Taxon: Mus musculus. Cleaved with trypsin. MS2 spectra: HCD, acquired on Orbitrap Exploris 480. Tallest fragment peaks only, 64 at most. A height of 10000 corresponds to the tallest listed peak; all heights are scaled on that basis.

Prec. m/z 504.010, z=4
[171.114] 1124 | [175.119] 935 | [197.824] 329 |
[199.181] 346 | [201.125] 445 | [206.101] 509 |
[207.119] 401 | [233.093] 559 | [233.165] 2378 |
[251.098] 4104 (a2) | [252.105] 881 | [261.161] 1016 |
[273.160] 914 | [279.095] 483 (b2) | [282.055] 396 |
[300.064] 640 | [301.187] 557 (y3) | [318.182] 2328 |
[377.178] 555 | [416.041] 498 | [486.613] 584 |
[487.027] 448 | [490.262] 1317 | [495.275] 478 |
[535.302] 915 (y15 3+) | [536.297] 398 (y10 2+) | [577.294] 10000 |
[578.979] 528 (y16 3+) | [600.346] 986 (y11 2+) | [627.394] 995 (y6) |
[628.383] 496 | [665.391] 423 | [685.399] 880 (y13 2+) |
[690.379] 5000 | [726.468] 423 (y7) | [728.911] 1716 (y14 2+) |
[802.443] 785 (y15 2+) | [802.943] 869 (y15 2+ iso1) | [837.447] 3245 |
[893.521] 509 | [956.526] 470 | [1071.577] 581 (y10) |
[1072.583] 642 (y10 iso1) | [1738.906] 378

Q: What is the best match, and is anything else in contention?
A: DYMFSGLKDETVGRLPGK
Conf.: high
Close rivals: n/a